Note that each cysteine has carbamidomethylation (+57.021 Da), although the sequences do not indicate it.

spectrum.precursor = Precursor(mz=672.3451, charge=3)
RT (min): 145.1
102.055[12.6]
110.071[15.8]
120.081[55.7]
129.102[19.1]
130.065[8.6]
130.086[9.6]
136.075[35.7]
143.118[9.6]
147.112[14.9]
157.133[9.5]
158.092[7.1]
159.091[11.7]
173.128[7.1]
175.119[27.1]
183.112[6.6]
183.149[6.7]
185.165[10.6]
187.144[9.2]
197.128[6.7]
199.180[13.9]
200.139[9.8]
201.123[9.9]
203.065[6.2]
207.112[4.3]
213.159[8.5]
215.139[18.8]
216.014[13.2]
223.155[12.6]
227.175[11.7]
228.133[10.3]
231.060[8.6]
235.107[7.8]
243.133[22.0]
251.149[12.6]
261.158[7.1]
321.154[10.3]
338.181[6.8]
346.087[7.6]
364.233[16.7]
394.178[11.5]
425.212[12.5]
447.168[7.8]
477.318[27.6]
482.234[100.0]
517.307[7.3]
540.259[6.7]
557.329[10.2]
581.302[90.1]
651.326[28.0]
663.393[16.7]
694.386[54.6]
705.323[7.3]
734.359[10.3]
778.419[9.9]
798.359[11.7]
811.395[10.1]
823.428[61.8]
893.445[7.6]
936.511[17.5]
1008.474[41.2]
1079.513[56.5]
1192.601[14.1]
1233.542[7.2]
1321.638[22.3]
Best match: HIILWDDDALEIVGSYR
Certainty: almost certain
PTMs: none
Formula: C92H139N23O28
Calculated mass: 2014.0160 Da
Mass error: -1.2 ppm
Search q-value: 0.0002
Residues the ladder does not order: H1-I2
Ions assigned: 102.06 E immonium; 110.07 H immonium; 136.08 Y immonium; 158.09 y1-NH3; 159.09 W immonium; 175.12 y1; 185.17 internal-IV-CO; 199.18 internal-II-CO; 203.07 internal-DD-CO; 213.16 internal-IV; 215.14 internal-LE-CO; 223.16 a2; 227.18 internal-II; 231.06 internal-DD; 243.13 internal-LE; 251.15 b2; 321.15 y2-NH3; 338.18 y2; 346.09 internal-DDD; 364.23 b3; 425.21 y3; 477.32 b4; 482.23 y4; 540.26 b9^2; 581.30 y5; 663.39 b5; 694.39 y6; 778.42 b6; 823.43 y7; 893.45 b7; 936.51 y8; 1008.47 b8; 1079.51 b9; 1192.60 b10; 1321.64 b11

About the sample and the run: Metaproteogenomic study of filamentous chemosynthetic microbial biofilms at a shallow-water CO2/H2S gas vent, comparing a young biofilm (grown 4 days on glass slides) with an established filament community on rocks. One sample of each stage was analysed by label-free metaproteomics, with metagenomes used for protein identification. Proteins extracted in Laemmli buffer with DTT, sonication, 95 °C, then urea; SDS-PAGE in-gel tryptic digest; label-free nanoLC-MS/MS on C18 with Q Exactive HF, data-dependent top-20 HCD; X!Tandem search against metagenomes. Enzyme used for proteolysis: trypsin.